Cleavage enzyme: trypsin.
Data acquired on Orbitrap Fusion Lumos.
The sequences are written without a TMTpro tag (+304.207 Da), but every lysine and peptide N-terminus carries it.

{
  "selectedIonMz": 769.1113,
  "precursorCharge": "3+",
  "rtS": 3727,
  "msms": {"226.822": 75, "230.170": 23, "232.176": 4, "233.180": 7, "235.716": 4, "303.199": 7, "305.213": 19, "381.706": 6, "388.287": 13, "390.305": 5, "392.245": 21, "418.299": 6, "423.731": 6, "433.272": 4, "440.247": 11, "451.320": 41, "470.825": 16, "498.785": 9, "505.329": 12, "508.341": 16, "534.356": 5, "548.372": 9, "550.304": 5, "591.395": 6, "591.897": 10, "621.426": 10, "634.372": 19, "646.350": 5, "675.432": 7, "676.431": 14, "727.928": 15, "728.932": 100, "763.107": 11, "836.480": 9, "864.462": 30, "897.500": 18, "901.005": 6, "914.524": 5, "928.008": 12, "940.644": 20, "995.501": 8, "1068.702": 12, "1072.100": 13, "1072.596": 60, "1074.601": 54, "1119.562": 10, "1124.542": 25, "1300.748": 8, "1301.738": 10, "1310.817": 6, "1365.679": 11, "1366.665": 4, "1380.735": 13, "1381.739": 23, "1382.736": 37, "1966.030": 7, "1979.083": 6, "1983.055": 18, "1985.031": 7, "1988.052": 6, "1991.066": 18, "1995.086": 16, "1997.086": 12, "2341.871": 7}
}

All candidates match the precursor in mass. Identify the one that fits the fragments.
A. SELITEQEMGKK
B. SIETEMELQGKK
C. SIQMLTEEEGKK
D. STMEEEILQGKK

Pick B, SIETEMELQGKK.

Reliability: very high
Labelled peaks: y1 at 451.320, y3 at 940.644, y3++ at 470.825, y4 at 1068.702, y5++ at 591.395, y6 at 1310.817, y9++ at 836.480, y10++ at 901.005, b1 at 392.245, b2 at 505.329, b3 at 634.372, b5 at 864.462, b6 at 995.501, b7 at 1124.542, b9 at 1365.679, b11++ at 928.008, precursor-H2O+++ at 763.107, tag ion at 305.213